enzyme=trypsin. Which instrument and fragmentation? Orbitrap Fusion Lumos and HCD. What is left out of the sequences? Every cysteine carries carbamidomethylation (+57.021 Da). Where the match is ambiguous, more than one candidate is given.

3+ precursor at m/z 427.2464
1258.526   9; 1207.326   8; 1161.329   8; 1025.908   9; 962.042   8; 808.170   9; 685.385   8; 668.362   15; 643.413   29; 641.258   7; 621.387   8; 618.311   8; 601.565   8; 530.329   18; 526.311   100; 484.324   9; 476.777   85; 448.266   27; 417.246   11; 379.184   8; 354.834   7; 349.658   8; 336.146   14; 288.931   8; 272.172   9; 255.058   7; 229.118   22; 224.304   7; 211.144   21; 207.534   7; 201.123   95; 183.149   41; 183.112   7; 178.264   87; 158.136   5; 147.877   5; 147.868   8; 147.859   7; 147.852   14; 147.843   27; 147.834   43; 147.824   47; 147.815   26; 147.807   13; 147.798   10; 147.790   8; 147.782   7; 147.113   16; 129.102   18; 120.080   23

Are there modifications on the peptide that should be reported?
No modifications to list.

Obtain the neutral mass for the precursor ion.
That works out to 1278.717 Da: (m/z − 1.00728) × 3.

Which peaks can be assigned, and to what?
  272.17 y2
  685.39 y5
  448.27 y7^2
  476.78 y8^2
  526.31 y9^2
  229.12 b2
  668.36 y5-NH3
  201.12 a2

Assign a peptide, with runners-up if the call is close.
1. DLVGPLAWRPR (prob. 0.99)

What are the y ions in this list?
y2, y5, y7, y8 and y9.

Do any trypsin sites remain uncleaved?
It has none.

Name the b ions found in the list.
b2.

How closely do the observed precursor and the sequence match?
The theoretical value, m/z 427.2472, yields a relative error of -1.8 ppm.